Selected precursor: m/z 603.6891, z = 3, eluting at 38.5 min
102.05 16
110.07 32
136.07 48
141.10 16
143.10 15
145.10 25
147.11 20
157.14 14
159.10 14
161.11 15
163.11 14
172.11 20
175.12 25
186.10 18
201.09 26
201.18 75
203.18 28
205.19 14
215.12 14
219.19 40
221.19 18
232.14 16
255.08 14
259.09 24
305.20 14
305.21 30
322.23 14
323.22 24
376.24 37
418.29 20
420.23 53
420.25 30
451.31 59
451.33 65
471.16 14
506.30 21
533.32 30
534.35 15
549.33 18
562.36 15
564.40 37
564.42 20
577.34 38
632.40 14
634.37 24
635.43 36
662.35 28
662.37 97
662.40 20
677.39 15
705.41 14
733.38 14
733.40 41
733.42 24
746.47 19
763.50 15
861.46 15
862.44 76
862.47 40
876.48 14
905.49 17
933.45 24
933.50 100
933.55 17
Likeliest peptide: [+304.2054]-DLEAEALQALK[+304.2054] [0.99]
Formula: C66[13C]14H137N19[15N]2O25 | Theoretical neutral mass: 1808.0505 Da | Precursor error: -2.8 ppm
Assignments:
102.05 16 immonium E
110.07 32 unknown
136.07 48 unknown
141.10 16 unknown
143.10 15 unknown
145.10 25 unknown
147.11 20 unknown
157.14 14 unknown
159.10 14 unknown
161.11 15 unknown
163.11 14 unknown
172.11 20 unknown
175.12 25 unknown
186.10 18 unknown
201.09 26 unknown
201.18 75 unknown
203.18 28 unknown
205.19 14 unknown
215.12 14 unknown
219.19 40 unknown
221.19 18 unknown
232.14 16 unknown
255.08 14 unknown
259.09 24 unknown
305.20 14 unknown
305.21 30 tag ion
322.23 14 unknown
323.22 24 unknown
376.24 37 unknown
418.29 20 unknown
420.23 53 b1
420.25 30 unknown
451.31 59 y1
451.33 65 unknown
471.16 14 unknown
506.30 21 unknown
533.32 30 b2
534.35 15 unknown
549.33 18 unknown
562.36 15 unknown
564.40 37 y2
564.42 20 unknown
577.34 38 unknown
632.40 14 unknown
634.37 24 a3
635.43 36 y3
662.35 28 unknown
662.37 97 b3
662.40 20 unknown
677.39 15 unknown
705.41 14 unknown
733.38 14 unknown
733.40 41 b4
733.42 24 unknown
746.47 19 y4-17
763.50 15 y4
861.46 15 unknown
862.44 76 b5
862.47 40 unknown
876.48 14 unknown
905.49 17 a6
933.45 24 unknown
933.50 100 b6
933.55 17 unknown

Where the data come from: The specimen is from Arachis hypogaea. The sample: run type: fraction series; material: shell; extract: high-pH reversed-phase peptide fraction; itraq channels: mixed treatment conditions. Proteins were digested with trypsin. The experiment used TripleTOF 5600 as its mass spectrometer.